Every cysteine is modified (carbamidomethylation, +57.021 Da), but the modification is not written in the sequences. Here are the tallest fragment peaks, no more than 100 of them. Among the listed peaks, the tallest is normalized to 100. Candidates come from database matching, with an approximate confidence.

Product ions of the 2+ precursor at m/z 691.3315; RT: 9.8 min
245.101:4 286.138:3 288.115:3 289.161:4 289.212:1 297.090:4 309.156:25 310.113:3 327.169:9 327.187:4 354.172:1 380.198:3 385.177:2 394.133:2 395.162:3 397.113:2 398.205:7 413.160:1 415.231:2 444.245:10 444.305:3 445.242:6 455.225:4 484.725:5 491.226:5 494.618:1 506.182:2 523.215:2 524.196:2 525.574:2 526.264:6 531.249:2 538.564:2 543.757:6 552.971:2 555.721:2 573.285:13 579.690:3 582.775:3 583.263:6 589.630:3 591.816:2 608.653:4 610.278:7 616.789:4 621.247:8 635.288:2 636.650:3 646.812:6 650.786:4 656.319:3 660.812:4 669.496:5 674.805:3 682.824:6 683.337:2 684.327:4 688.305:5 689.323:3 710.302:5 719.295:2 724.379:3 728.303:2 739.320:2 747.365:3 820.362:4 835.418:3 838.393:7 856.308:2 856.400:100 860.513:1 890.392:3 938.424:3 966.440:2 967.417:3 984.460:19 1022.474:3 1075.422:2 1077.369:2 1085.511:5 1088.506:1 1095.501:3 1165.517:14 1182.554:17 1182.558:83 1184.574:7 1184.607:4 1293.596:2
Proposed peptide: AQPTQPADEPAEK, 0.99
Molecular formula: C58H92N16O23
Calculated mass: 1380.6521 Da
Error: -2.7 ppm
Intensity explained: 56%
Cleavages seen: 7 of 12
Protein match: Proteasome subunit alpha type-1 (PSMA1, Q3T0X5)
Position in protein: 244-256
Stretches of unproven order: A1-Q2, P6-A7, P10-K13
Ion assignments:
444.245 → y4
573.285 → y5 +E
688.305 → y6 +D
856.400 → y8 +PA
984.460 → y9 +Q
1085.511 → y10 +T
1182.558 → y11 +P
398.205 → b4
526.264 → b5 +Q
938.424 → b9
838.393 → y8-H2O
966.440 → y9-H2O
1165.517 → y11-NH3
582.775 → y11-H2O++
583.263 → y11-NH3++
1293.596 → y12-NH3
646.812 → y12-H2O++
380.198 → b4-H2O
1088.506 → b11-H2O
682.824 → p-NH3++
455.225 → int QPTQ
610.278 → int PTQPAD

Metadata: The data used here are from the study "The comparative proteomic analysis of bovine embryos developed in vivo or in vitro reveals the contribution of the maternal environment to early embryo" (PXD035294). Source organism: Bos taurus. The digestion used trypsin. The instrument used was timsTOF.